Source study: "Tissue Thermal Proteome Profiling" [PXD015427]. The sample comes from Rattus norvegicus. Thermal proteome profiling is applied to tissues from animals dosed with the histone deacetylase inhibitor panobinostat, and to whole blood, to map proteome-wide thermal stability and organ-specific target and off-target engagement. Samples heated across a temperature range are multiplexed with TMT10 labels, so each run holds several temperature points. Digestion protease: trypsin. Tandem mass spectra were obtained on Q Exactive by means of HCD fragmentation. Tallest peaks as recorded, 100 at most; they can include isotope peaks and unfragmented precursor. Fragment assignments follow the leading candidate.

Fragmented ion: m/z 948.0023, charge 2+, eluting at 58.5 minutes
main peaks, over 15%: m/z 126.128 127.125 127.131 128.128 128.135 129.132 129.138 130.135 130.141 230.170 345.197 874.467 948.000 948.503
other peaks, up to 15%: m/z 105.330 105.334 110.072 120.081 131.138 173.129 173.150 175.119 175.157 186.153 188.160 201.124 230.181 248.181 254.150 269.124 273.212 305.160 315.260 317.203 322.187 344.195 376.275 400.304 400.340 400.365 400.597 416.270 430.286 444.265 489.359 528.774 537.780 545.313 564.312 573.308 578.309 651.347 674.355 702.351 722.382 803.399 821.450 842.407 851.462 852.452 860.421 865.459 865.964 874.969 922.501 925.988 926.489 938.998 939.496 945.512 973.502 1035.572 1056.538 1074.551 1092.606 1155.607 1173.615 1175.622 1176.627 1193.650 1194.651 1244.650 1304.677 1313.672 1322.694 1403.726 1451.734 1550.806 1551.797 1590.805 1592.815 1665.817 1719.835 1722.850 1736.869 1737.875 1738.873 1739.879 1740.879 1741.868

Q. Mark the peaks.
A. [(948.000, "precursor++"), (127.131, "reporter"), (127.125, "reporter"), (126.128, "reporter"), (948.503, "precursor++ iso1"), (345.197, "b1"), (128.128, "reporter"), (230.170, "intact tag"), (128.135, "reporter"), (129.132, "reporter"), (130.135, "reporter"), (129.138, "reporter"), (130.141, "reporter"), (573.308, "b3"), (860.421, "b6"), (131.138, "reporter"), (322.187, "y2"), (702.351, "b4"), (1451.734, "y13"), (1550.806, "y14"), (444.265, "b2"), (973.502, "b7"), (1193.650, "y11"), (1322.694, "y12"), (938.998, "precursor-H2O++"), (1074.551, "b8"), (416.270, "a2"), (865.459, "b14++"), (305.160, "y2-NH3"), (1092.606, "y10"), (1056.538, "b8-H2O"), (922.501, "y8"), (674.355, "a4"), (939.496, "precursor-H2O++ iso1"), (803.399, "b5"), (317.203, "a1"), (1173.615, "b9"), (1155.607, "b9-H2O"), (722.382, "y6"), (842.407, "b6-H2O"), (945.512, "a7"), (1244.650, "b10"), (545.313, "a3"), (1304.677, "y12-H2O"), (1313.672, "b11-H2O"), (1551.797, "y14 iso1"), (821.450, "y7"), (564.312, "y4"), (120.081, "imm F"), (173.129, "int(TV-CO)"), (201.124, "int(TV)"), (865.964, "b14++ iso1"), (651.347, "y5"), (1194.651, "y11 iso1"), (1035.572, "y9")]

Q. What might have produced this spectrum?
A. {"(tmt)-DVEETGITVASLERF": "very high, 99%"}